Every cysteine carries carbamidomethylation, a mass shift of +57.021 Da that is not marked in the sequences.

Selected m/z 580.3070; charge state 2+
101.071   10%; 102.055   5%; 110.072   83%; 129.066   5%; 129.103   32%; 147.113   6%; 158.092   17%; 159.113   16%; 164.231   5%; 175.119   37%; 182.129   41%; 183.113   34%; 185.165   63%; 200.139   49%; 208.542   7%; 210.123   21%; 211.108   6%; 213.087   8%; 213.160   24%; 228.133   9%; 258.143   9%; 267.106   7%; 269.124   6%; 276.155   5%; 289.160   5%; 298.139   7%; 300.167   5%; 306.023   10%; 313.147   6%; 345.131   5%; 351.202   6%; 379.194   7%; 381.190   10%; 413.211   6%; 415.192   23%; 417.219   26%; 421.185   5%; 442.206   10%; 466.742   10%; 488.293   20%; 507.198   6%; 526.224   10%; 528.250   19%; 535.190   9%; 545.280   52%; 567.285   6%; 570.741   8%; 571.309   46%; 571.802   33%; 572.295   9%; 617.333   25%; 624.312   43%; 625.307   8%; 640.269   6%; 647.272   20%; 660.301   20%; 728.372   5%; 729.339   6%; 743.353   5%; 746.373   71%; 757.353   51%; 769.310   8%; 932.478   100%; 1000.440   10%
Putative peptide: QVSVEEAKNR
Reliability: very strong
Mods: none
Error: +0.1 ppm
Share of listed intensity explained: 33%
Bonds covered: 7 of 9
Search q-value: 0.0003
Source protein: Ras-related protein Ral-A (RALA, P11233)
Location: 136-145
Organism: Homo sapiens
Measured neutral mass: 1158.599 Da
Order not shown by the fragments: Q1-V2, S3-V4
Marked peaks:
m/z 932.478: y8
m/z 746.373: y6
m/z 200.139: a2
m/z 175.119: y1
m/z 617.333: y5
m/z 210.123: b2-H2O
m/z 488.293: y4
m/z 158.092: y1-NH3
m/z 466.742: y8++
m/z 101.071: a1
m/z 228.133: b2
m/z 298.139: b3-NH3
m/z 211.108: b2-NH3
m/z 102.055: immonium E
m/z 300.167: y5-H2O++
m/z 743.353: b7
m/z 728.372: y6-H2O
m/z 289.160: y2

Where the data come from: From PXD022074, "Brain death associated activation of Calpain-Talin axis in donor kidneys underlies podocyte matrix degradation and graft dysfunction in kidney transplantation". Sampled organism(s): Homo sapiens. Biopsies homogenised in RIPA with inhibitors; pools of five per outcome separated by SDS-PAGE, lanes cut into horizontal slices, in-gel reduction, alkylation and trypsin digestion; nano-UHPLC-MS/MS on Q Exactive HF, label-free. Conditions of this sample: run type: fraction series; material: kidney cortex biopsy, pooled; fraction: gel slice 19. Enzymatic digestion was performed using trypsin. For these measurements the instrument was Q Exactive HF.